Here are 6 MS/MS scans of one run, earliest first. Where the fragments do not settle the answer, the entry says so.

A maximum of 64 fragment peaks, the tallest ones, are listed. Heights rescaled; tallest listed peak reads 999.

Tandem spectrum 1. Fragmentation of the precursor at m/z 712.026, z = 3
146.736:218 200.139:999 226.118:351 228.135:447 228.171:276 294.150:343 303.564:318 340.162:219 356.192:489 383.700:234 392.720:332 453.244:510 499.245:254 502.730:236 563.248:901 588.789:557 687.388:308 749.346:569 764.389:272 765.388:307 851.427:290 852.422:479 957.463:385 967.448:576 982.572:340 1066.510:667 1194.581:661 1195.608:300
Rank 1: VKYPQAPVVMGNTSVGPDM[Oxidation]K (0.90)
Explained intensity: 31% | Residues the ladder does not order: V1-K2, Y3-A6, M10-T13, S14-V15, G16-D18, M19-K20
Identified fragments: 294.150 y2, 563.248 y5, 749.346 y7, 228.171 b2, 687.388 b6, 392.720 b7++, 982.572 b9, 957.463 y10-CH4SO, 502.730 y10-NH3++

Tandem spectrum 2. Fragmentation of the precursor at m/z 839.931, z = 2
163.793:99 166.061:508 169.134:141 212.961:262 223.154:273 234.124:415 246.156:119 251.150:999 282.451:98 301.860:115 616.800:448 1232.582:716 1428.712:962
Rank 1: IHPVPFNQEELEAR (0.60)
Identified fragments: 246.156 y2, 1232.582 y10, 616.800 y10++, 1428.712 y12, 251.150 b2, 223.154 a2

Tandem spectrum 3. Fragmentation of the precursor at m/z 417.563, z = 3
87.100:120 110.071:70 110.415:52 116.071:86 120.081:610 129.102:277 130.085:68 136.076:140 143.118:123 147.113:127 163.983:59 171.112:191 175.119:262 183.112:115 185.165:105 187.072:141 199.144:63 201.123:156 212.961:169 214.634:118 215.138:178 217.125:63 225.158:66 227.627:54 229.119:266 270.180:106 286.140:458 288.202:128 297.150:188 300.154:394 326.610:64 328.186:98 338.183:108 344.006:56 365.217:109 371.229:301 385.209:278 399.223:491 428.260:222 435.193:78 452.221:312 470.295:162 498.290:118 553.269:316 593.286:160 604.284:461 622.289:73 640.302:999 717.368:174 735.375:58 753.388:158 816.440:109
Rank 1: LDAVVISTNYR (0.99)
Explained intensity: 53% | Residues the ladder does not order: L1-D2
Identified fragments: 175.119 y1, 338.183 y2, 452.221 y3, 553.269 y4, 640.302 y5, 753.388 y6, 229.119 b2, 300.154 b3, 399.223 b4, 498.290 b5, 435.193 y3-NH3, 622.289 y5-H2O, 735.375 y6-H2O, 201.123 a2, 371.229 a4, 470.295 a5, 270.180 internal AVV, 286.140 internal DAV, 385.209 internal DAVV, 136.076 immonium Y

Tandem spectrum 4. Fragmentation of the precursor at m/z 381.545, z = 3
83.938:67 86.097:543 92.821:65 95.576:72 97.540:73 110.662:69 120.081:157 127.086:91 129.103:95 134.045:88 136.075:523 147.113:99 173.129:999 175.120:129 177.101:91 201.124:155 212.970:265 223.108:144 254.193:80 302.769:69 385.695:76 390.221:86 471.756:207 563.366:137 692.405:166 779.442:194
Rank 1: SIYSEFLKR (0.99)
Explained intensity: 70% | Residues the ladder does not order: S1-I2, F6-K8
Identified fragments: 175.120 y1, 563.366 y4, 692.405 y5, 779.442 y6, 390.221 y6++, 471.756 y7++, 201.124 b2, 173.129 a2, 86.097 immonium L/I, 120.081 immonium F, 136.075 immonium Y

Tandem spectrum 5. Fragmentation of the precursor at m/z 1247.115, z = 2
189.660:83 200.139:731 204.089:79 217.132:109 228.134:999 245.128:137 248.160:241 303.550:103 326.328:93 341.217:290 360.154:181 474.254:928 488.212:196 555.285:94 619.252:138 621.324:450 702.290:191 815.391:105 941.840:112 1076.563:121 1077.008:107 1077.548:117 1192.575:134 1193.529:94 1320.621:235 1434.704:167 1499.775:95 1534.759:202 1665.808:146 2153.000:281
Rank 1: NIIPFDQMTIEDLNEVFPETK (0.90)
Explained intensity: 79% | Residues the ladder does not order: N1-I2, P4-Q7, T9-I10, E11-D12, L13-V16, P18-E19, T20-K21
Identified fragments: 248.160 y2, 474.254 y4, 621.324 y5, 1076.563 y9, 1320.621 y11, 1534.759 y13, 1665.808 y14, 2153.000 y18, 1077.008 y18++, 228.134 b2, 341.217 b3, 200.139 a2, 217.132 internal PF-CO, 245.128 internal PF, 360.154 internal PFD, 488.212 internal PFDQ, 619.252 internal PFDQM

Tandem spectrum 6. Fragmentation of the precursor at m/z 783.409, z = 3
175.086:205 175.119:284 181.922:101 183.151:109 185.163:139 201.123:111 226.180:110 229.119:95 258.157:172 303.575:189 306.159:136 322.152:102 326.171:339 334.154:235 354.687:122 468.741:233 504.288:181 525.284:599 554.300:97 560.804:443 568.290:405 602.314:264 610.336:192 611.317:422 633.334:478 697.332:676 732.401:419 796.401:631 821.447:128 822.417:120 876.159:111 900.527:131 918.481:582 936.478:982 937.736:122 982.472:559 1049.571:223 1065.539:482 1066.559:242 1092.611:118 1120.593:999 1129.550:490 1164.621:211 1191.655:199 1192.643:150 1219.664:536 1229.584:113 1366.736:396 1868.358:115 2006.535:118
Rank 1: DRPIEPLDLAVFWVEFVM[Oxidation]R (0.99)
Explained intensity: 77% | Residues the ladder does not order: D1-E5, F16-V17
Identified fragments: 175.119 y1, 322.152 y2, 568.290 y4, 697.332 y5, 796.401 y6, 982.472 y7, 1129.550 y8, 611.317 b5, 306.159 b5++, 354.687 b6++, 821.447 b7, 936.478 b8, 468.741 b8++, 1049.571 b9, 525.284 b9++, 1120.593 b10, 560.804 b10++, 1219.664 b11, 610.336 b11++, 1366.736 b12, 258.157 y2-CH4SO, 633.334 y5-CH4SO, 732.401 y6-CH4SO, 918.481 y7-CH4SO, 1164.621 y9-CH4SO, 201.123 internal LD-CO, 229.119 internal LD, 326.171 internal PLD, 334.154 internal FW

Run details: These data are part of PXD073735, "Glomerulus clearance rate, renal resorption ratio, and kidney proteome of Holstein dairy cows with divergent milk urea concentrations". Sample from Bos taurus. Sample details: strain: German Holstein; material: kidney cortex and medulla; medium: total mixed ration, 15% crude protein. For digestion, trypsin was used. For these measurements the instrument was Q Exactive HF.